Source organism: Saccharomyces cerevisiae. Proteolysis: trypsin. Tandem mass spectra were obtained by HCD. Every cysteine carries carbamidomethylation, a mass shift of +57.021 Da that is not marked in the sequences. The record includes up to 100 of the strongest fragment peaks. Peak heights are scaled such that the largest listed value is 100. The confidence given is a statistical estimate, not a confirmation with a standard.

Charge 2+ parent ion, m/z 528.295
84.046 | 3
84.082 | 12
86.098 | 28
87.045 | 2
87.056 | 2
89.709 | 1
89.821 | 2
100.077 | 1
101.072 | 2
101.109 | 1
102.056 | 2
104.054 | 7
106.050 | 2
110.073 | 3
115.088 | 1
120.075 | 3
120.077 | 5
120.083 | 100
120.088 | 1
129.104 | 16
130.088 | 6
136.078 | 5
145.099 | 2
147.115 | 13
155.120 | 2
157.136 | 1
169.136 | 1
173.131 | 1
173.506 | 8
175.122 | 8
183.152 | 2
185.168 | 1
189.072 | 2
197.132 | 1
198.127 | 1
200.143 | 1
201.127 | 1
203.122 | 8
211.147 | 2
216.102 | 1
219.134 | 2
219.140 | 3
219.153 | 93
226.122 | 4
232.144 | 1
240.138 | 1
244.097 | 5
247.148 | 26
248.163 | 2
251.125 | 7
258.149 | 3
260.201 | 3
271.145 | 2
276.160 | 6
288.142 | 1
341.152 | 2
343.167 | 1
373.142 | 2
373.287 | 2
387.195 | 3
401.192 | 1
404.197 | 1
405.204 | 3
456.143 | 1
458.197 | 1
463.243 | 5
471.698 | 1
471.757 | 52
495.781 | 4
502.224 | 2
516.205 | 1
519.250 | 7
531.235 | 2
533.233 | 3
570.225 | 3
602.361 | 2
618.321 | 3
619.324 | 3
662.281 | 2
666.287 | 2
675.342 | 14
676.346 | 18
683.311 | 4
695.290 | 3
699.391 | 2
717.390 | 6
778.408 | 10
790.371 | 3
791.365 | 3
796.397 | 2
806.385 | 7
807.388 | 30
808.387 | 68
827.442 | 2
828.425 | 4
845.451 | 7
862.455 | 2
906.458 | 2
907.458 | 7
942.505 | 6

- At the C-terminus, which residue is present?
  Lysine (K).

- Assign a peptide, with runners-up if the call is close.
  IPQDNDLIK (prob. 0.99)

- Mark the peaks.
  - 84.05: immonium Q-NH3
- 84.08: immonium K-NH3
- 86.10: immonium L/I
- 87.06: immonium N
- 101.07: immonium Q
- 101.11: immonium K
- 129.10: y1-H2O
- 130.09: y1-NH3
- 147.12: y1
- 183.15: a2
- 211.15: b2
- 260.20: y2
- 341.15: internal PQD
- 343.17: internal NDL
- 373.29: y3
- 458.20: internal DNDL
- 463.24: y8-NH3²⁺
- 471.76: y8²⁺
- 570.23: internal PQDND
- 602.36: y5
- 666.29: b6-NH3
- 683.31: b6
- 717.39: y6
- 796.40: b7
- 827.44: y7-H2O
- 828.43: y7-NH3
- 845.45: y7
- 942.51: y8

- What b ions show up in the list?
  b2, b6 and b7.

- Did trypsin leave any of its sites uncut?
  None.

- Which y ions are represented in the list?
  y1, y2, y3, y5, y6, y7 and y8.

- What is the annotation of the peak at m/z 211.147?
  m/z: 211.147 | Ion: b2 | Description: the first 2 residues (IP), charge 1+